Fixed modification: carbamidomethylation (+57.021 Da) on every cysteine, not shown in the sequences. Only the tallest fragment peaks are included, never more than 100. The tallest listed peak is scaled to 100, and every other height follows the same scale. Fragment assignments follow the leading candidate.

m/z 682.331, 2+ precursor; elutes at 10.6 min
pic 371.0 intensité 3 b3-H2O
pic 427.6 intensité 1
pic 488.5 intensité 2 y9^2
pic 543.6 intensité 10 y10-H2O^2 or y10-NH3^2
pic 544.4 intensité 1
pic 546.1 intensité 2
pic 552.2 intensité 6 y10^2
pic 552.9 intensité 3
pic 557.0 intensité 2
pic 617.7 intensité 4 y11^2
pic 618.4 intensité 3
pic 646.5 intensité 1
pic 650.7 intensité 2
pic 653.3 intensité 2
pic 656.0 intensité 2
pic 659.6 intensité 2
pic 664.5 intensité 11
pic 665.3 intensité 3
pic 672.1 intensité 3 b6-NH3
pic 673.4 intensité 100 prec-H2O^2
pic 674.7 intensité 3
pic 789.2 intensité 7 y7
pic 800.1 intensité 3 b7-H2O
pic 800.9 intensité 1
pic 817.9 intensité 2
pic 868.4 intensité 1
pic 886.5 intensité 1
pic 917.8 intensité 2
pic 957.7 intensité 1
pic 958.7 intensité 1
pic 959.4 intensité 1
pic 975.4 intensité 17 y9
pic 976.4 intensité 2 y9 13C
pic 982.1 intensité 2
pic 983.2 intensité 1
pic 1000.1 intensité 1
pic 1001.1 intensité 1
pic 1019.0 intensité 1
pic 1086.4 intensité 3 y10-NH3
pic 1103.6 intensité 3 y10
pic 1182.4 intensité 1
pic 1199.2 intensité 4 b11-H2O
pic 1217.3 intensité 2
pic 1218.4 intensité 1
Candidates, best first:
* EMQGENESLKAK | 0.99
Modified residues: none
Theoretical neutral mass: 1362.6449 Da
Intensity explained: 75%
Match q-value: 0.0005
From protein: Alanine--tRNA ligase (alaS, A0A2T5IR94)
Protein's organism: Trichococcus patagoniensis
Residues whose order the peaks leave open: G4-E5, N6-K12

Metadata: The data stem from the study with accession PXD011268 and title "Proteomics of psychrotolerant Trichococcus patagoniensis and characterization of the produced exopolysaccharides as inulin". Origin (species): Trichococcus patagoniensis. The sample: strain: DSM 18806T; material: cells; treatment: growth at 30 °C; extract: French press lysate, in-gel tryptic digest; fraction: gel slice a. Peptides were produced with trypsin as the protease. Acquired on LTQ Orbitrap with CID. MS2 resolution: low (0.5 m/z tolerance).